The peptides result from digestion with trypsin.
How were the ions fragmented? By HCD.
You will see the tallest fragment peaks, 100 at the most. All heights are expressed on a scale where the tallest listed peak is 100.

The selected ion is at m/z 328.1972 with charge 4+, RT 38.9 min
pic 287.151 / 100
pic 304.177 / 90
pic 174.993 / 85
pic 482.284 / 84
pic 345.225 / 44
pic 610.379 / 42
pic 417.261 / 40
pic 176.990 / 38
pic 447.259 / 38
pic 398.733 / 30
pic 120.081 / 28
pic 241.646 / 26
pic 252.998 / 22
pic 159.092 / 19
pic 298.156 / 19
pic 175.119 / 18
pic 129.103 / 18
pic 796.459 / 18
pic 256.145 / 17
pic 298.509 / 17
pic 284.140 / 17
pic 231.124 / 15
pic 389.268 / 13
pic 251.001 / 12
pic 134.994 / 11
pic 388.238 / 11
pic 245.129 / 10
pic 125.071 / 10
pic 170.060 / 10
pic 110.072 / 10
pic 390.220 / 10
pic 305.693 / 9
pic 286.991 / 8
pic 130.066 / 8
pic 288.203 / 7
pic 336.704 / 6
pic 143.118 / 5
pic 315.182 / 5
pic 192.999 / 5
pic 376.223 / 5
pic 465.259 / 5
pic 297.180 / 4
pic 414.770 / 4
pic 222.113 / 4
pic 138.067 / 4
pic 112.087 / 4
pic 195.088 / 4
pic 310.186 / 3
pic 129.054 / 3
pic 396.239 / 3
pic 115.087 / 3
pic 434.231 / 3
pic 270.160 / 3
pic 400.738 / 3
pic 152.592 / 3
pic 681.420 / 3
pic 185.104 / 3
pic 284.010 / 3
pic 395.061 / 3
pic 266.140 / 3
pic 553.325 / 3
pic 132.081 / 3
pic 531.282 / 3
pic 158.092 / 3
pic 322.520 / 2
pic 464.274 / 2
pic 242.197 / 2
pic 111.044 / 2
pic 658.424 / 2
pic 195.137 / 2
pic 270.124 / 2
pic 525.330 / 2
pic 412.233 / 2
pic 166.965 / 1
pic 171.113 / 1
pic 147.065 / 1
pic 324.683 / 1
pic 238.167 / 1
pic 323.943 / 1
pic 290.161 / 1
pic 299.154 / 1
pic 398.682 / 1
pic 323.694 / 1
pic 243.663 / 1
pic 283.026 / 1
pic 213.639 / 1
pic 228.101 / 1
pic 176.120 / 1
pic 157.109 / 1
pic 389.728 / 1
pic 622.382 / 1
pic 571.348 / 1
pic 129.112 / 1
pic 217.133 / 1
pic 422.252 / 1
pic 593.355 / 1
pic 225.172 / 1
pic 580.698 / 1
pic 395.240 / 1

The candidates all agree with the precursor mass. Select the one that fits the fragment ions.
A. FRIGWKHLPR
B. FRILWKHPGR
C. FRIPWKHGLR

Answer C: FRIPWKHGLR.

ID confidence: 99%
Explained peaks: 175.12 y1, 288.20 y2, 345.23 y3, 482.28 y4, 241.65 y4²⁺, 610.38 y5, 305.69 y5²⁺, 796.46 y6, 398.73 y6²⁺, 447.26 y7²⁺, 298.51 y7³⁺, 388.24 y9³⁺, 304.18 b2, 152.59 b2²⁺, 417.26 b3, 322.52 b7³⁺, 157.11 y1-H2O, 158.09 y1-NH3, 464.27 y4-H2O, 465.26 y4-NH3, 593.36 y5-NH3, 297.18 y5-NH3²⁺, 390.22 y6-NH3²⁺, 287.15 b2-NH3, 389.27 a3, 323.69 precursor-H2O⁴⁺, 323.94 precursor-NH3⁴⁺, 143.12 int GL-CO, 171.11 int GL, 195.09 int HG, 256.15 int PW-CO, 284.14 int PW, 315.18 int WK, 412.23 int PWK, 553.33 int RIPW, 110.07 immonium H, 112.09 immonium R-NH3, 120.08 immonium F, 129.11 immonium R, 159.09 immonium W